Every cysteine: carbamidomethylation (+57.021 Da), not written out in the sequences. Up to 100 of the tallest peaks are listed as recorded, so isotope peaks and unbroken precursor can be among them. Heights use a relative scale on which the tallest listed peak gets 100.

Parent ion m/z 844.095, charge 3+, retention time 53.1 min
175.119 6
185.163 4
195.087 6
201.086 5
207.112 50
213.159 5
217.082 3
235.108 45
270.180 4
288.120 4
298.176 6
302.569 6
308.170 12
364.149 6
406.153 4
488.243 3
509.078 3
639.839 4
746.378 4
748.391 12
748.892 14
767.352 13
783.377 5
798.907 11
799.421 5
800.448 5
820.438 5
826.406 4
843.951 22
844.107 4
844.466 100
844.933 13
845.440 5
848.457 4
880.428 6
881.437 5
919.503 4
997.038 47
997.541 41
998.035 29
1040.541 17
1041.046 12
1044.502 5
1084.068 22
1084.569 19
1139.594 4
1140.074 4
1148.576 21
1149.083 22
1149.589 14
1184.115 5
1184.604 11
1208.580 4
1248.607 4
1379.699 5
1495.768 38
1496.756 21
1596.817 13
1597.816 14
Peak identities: 185.163 is int IV-CO, 201.086 is int AE, 207.112 is a2, 213.159 is int IV, 217.082 is int ES, 235.108 is b2, 288.120 is int AES, 298.176 is int PSI, 364.149 is b3, 748.391 is y13²⁺, 748.892 is y13²⁺ 13C, 767.352 is y7, 798.907 is y14²⁺, 848.457 is y15²⁺, 880.428 is y8, 881.437 is y8 13C, 997.038 is y18²⁺, 997.541 is y18²⁺ 13C, 998.035 is y18²⁺ 13C2, 1040.541 is y19²⁺, 1041.046 is y19²⁺ 13C, 1084.068 is y20²⁺, 1084.569 is y20²⁺ 13C, 1139.594 is y21-H2O²⁺, 1140.074 is y21-NH3²⁺, 1148.576 is y21²⁺, 1149.083 is y21²⁺ 13C, 1149.589 is y21²⁺ 13C2, 1184.115 is y22²⁺, 1495.768 is y13, 1596.817 is y14, 1597.816 is y14 13C
Possible identities:
1. YAESSPSIVTPLNKYIGYEEAAK	90%
Modifications: none; Elemental formula: C115H176N26O38; Cleavages seen: 10 of 22; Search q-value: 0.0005; Protein's organism: Frankia alni; Order not fixed by the main ion series: P6-I8, P11-Y15, G17-K23

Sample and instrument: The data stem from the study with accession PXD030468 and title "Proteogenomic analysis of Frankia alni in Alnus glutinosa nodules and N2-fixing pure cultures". In terms of species, the sample is from Frankia alni. Experimental condition: strain: ACN14a. Enzyme used for proteolysis: trypsin. Measurements were performed with Q Exactive HF as the instrument.